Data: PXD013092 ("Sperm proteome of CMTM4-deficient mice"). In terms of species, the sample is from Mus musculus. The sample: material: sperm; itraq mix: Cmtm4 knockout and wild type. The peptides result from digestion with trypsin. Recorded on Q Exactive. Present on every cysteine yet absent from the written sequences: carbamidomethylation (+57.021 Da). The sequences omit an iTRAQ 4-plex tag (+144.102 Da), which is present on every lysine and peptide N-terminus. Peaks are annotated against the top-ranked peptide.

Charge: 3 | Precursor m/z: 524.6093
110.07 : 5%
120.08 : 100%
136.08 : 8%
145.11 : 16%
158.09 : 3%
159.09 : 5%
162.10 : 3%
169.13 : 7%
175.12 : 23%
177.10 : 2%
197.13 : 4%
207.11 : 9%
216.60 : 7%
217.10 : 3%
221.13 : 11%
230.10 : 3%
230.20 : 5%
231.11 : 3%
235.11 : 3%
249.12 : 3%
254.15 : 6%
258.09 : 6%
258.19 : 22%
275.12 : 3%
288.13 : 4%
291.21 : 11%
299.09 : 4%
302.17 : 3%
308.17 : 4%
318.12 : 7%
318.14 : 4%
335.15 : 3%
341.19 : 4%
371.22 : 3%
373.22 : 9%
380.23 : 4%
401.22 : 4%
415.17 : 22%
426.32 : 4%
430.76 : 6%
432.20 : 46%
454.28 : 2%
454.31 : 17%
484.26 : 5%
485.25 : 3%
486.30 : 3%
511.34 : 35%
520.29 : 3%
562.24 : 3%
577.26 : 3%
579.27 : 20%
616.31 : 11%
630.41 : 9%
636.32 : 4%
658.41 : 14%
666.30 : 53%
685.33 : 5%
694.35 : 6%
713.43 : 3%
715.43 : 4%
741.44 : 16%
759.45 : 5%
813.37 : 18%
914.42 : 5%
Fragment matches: 120.08 immonium F; 145.11 intact tag; 158.09 y1-NH3; 169.13 internal PV-CO; 175.12 y1; 197.13 internal PV; 207.11 internal FS-CO; 216.60 y3^2; 217.10 internal FS-H2O; 221.13 internal FT-CO; 230.10 internal PC-CO; 230.20 a1; 231.11 internal FT-H2O; 235.11 internal FS; 249.12 internal FT; 254.15 internal PVG; 258.09 internal PC; 258.19 b1; 318.12 y2-NH3; 335.15 y2; 401.22 internal PVGF; 415.17 y3-NH3; 426.32 a3; 432.20 y3; 454.31 b3; 511.34 b4; 562.24 y4-NH3; 579.27 y4; 630.41 a5; 658.41 b5; 666.30 y5; 741.44 b6-H2O; 759.45 b6; 813.37 y6; 914.42 y7
Matches:
* LPVGFTFSFPCR - very high
Modifications: only the fixed ones
Mass error: -1.7 ppm
Share of listed intensity explained: 79%
Protein: Hexokinase-1 (Hk1, P17710)
Species: Mus musculus